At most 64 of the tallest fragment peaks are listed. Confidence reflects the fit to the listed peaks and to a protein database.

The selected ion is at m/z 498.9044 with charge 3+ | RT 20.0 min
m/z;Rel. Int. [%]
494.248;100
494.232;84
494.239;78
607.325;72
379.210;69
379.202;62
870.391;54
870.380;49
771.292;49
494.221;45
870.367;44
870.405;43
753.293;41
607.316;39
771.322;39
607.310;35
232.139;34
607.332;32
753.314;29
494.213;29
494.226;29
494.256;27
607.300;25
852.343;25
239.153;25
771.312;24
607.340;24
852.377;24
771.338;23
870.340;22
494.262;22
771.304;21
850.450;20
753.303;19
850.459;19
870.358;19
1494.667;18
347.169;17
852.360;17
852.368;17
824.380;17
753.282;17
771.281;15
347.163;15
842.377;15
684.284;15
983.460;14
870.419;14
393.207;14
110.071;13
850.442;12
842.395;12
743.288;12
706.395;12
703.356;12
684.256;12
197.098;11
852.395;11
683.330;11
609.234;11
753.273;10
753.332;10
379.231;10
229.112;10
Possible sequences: {"EGSFSHGSVIDGRF": 0.99}
Modified residues: none
Precursor error: +1.0 ppm
Matched intensity: 20%
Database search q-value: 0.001
Protein: Disintegrin and metalloproteinase domain-containing protein 10 (ADAM10, O14672)
Protein positions: 111-124
Protein's organism: Homo sapiens
Observed mass: 1493.691 Da
Order not shown by the fragments: G2-S5, G7-S8, G12-F14
Assigned peaks:
110.07 imm. H
379.21 y3
494.24 y4
494.26 y9^2+
607.32 y5
683.33 y13^2+
684.28 b7-H2O
706.40 y6
771.30 b8-H2O
850.44 y8
870.38 b9-H2O
983.46 b10-H2O

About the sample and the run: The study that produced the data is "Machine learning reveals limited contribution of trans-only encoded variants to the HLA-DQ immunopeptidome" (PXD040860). Sampled organism(s): Homo sapiens. Experimental condition: run type: fraction series; strain: IHW09043; material: HLA-homozygous B lymphoblastoid cells; medium: RPMI with 15% fetal bovine serum and sodium pyruvate; extract: HLA-DQ-bound peptides (SPVL3 antibody affinity eluate); fraction: RP-HPLC fraction 20. Prep note: protease digestion skipped. Data acquired on TripleTOF 5600.